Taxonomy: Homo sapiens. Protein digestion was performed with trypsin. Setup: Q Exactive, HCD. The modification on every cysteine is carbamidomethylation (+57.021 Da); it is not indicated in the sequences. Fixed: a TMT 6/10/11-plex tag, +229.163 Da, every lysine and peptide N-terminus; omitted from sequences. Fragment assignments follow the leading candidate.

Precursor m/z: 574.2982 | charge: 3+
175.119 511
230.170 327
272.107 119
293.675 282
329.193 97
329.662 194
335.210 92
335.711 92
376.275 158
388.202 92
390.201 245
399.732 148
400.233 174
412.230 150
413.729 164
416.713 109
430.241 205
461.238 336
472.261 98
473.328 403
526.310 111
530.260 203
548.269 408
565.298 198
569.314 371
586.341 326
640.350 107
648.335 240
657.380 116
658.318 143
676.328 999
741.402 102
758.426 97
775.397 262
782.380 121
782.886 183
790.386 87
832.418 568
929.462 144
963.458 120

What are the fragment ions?
mz,ion
175.119,y1
230.170,cleaved tag
293.675,y5 2+
329.193,y6 2+
390.201,b1
412.230,internal PGTR
461.238,b2
472.261,y4-NH3
530.260,b3-H2O
548.269,b3
569.314,y5-NH3
586.341,y5
640.350,y6-NH3
648.335,a4
657.380,y6
658.318,b4-H2O
676.328,b4
741.402,y7-NH3
758.426,y7
775.397,b5
832.418,b6
929.462,y9-NH3
963.458,b7

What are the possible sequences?
CASQVGMTAPGTRR
Reliability: confident
Other possibilities: -

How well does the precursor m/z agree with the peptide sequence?
The m/z calculates to 574.2977, so the error is +0.9 ppm.

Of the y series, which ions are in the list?
y1, y5, y6 and y7.